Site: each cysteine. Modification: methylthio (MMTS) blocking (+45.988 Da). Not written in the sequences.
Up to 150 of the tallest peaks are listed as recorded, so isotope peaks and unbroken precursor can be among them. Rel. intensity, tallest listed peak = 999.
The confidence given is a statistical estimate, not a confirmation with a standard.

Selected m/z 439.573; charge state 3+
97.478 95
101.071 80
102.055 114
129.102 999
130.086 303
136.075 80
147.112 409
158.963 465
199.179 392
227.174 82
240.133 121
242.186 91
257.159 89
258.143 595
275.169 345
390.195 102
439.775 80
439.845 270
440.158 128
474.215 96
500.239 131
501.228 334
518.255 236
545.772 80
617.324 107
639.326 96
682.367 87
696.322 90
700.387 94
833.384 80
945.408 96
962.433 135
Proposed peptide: LLKESEVQDQK - near certain
Elemental formula: C56H97N15O21 | Calculated mass: 1315.6983 Da | Explained intensity: 78% | Neutral mass: 1315.697 Da
Assigned peaks: 101.071 imm(Q), 102.055 imm(E), 129.102 y1-H2O, 130.086 y1-NH3, 147.112 y1, 199.179 a2, 227.174 b2, 242.186 internal LK, 257.159 y2-H2O, 258.143 y2-NH3, 275.169 y2, 390.195 y3, 474.215 internal KESE, 500.239 y4-H2O, 501.228 y4-NH3, 518.255 y4, 545.772 y9++, 617.324 y5, 682.367 b6-H2O, 700.387 b6, 833.384 y7, 945.408 y8-NH3, 962.433 y8

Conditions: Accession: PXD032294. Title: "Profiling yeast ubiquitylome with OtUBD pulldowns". Origin (species): Saccharomyces cerevisiae. The sample: material: whole cell lysate, affinity pulldown eluate; medium: YPD; time: mid-exponential phase. The peptides result from digestion with trypsin. The instrument in this experiment was Q Exactive.